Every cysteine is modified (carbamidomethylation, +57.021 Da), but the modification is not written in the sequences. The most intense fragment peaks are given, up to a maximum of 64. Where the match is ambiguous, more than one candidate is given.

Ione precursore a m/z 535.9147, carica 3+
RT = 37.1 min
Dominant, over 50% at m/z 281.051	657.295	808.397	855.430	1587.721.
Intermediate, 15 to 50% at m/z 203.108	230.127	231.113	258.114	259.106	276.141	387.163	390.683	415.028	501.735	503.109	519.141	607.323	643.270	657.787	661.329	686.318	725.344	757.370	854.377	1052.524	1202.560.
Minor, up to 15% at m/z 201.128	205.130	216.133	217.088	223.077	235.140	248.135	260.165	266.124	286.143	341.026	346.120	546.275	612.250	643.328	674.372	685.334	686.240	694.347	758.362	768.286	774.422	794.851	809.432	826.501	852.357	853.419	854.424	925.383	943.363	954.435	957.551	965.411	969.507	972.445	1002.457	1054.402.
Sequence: QFQEAGHFDGDNIK
How sure: 60%
Next best: something unlisted, 40%
Observed mass: 1604.722 Da
Ion assignments: [(808.397, "y7"), (1002.457, "y9"), (501.735, "y9 2+"), (1202.560, "y11"), (657.295, "y12-NH3 2+"), (259.106, "b2-NH3"), (387.163, "b3-NH3"), (248.135, "a2"), (266.124, "internal AGH")]

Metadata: Taxon: Oncorhynchus mykiss. Rainbow trout were bath-exposed to Yersinia ruckeri biotype 1 (CSF007-82) or biotype 2 (A7959-11), or mock-exposed to sterile broth, and the posterior intestinal mucosa was sampled to profile proteome changes. Pools of three fish form three biological replicates per group; these runs are the information-dependent acquisition runs at 3 days post exposure. Experimental condition: material: posterior intestinal mucosa; treatment: Yersinia ruckeri biotype 2 (A7959-11) bath exposure; time: 3 days post exposure; extract: FASP tryptic digest. Protease for the digest: trypsin. Acquisition instrument: TripleTOF 5600.